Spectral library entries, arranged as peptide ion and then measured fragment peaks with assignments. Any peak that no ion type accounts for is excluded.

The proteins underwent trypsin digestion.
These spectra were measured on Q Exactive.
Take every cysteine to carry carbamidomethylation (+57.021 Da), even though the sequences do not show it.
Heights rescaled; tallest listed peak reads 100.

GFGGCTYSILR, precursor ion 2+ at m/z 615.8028
(120.082,100.0) F immonium
(133.043,8.6) C(cam) immonium
(136.076,4.8) Y immonium
(158.093,2.6) y1-NH3
(175.120,18.5) y1
(177.103,48.5) a2
(201.124,2.8) internal SI
(205.098,16.2) b2
(262.120,6.7) b3
(271.177,4.5) y2-NH3
(275.081,3.2) internal GGC
(288.204,5.1) y2
(488.321,17.0) y4
(651.384,19.3) y5
(752.434,25.5) y6
(912.465,9.4) y7
(969.487,11.3) y8
(1026.507,45.7) y9
Assignment confidence: 99%

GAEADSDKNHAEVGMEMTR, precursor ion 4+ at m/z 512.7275
(101.072,100.0) a2
(102.056,61.6) E immonium
(104.054,48.3) M immonium
(110.072,60.0) H immonium
(129.066,53.0) b2
(158.093,21.2) y1-NH3
(173.092,35.4) internal AE-CO
(175.120,64.6) y1
(201.087,18.9) internal AE
(258.108,16.5) b3
(259.141,19.5) y2-NH3
(276.166,28.1) y2
(407.208,60.1) y3
(518.240,24.0) y4-H2O
(536.252,72.4) y4
(724.316,44.5) y6
(823.373,18.0) y7
(851.365,14.5) y15-H2O++
(952.423,10.1) y8
Assignment confidence: 99%